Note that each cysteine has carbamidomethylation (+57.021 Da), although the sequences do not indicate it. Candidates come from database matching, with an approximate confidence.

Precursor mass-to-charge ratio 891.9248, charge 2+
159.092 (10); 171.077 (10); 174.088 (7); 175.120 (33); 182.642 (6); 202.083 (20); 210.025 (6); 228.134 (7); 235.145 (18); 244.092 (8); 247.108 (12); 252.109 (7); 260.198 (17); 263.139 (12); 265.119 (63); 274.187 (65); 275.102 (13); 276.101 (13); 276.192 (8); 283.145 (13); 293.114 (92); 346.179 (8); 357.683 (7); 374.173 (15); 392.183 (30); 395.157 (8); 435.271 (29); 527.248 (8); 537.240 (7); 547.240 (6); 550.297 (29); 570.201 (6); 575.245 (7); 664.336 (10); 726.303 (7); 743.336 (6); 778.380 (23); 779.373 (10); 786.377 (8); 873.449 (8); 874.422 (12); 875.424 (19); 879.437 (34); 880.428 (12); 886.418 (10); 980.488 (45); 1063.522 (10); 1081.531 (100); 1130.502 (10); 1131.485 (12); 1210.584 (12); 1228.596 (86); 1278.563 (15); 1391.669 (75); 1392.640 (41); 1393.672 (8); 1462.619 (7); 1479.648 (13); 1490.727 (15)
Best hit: EYVYFTTTNQFDVR
Confidence: 99%
Mass error: +5.0 ppm | Cleavages seen: 10 of 13 | Order not fixed by the main ion series: E1-Y2, Q10-D12
Peak labels: y1 at 175.120 | internal-YV-CO at 235.145 | internal-YV at 263.139 | a2 at 265.119 | y2 at 274.187 | b2-H2O at 275.102 | b2 at 293.114 | b3-H2O at 374.173 | b3 at 392.183 | b4-H2O at 537.240 | y5 at 664.336 | y6 at 778.380 | y7 at 879.437 | y8 at 980.488 | y9-H2O at 1063.522 | y9 at 1081.531 | y10-H2O at 1210.584 | y10 at 1228.596 | y11 at 1391.669 | y12 at 1490.727

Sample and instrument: Recorded for this sample: organism: Plasmodium falciparum; strain: NF54; extract: streptavidin pull-down of biotinylated proteins; method: nanoLC-MS/MS Orbitrap Exploris 480 DDA positive mode. The proteins underwent trypsin digestion. Fragmented using HCD.